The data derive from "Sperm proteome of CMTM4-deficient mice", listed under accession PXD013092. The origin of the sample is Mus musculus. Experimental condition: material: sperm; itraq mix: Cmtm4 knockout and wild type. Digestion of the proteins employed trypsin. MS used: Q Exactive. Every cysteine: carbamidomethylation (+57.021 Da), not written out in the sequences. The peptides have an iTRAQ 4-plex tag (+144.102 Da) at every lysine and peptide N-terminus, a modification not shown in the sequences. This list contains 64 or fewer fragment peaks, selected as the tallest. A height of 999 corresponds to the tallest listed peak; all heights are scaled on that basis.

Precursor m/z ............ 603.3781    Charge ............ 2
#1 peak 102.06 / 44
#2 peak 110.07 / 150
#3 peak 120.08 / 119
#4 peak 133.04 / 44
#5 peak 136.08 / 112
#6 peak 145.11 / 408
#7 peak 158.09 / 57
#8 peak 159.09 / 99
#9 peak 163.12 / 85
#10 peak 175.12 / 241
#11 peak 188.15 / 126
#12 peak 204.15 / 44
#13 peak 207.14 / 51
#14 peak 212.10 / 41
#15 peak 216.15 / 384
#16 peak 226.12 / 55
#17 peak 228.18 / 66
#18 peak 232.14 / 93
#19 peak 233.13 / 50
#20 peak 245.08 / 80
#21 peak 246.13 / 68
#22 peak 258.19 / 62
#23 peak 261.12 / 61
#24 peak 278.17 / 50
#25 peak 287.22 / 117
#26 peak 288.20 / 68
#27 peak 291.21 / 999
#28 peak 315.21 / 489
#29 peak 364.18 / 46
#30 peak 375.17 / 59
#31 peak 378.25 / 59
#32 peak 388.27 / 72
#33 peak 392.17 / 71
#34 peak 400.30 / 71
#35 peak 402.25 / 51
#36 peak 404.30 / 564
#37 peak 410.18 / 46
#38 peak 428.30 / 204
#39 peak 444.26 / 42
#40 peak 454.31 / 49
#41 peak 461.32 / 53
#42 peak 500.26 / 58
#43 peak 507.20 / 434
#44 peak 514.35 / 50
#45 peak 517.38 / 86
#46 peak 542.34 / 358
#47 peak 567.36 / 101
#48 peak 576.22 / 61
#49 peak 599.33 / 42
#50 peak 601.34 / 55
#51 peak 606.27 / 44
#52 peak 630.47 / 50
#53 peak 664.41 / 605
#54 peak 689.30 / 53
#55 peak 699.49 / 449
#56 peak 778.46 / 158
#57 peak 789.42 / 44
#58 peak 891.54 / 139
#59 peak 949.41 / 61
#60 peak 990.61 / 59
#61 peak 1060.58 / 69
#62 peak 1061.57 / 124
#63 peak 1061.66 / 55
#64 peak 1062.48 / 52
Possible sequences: {"AVLNPYIK": "99%"}
Modifications: only the fixed ones; Calculated mass: 1204.7423 Da; Precursor error: -0.6 ppm; Bonds covered: 7 of 7; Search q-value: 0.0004; Residues whose order the peaks leave open: none
Annotated peaks: 291.21 -> y1 | 404.30 -> y2 | 567.36 -> y3 | 664.41 -> y4 | 778.46 -> y5 | 891.54 -> y6 | 990.61 -> y7 | 216.15 -> b1 | 315.21 -> b2 | 428.30 -> b3 | 542.34 -> b4 | 188.15 -> a1 | 287.22 -> a2 | 400.30 -> a3 | 514.35 -> a4 | 212.10 -> int NP | 233.13 -> int PY-CO | 261.12 -> int PY | 375.17 -> int NPY | 136.08 -> imm(Y) | 145.11 -> cleaved tag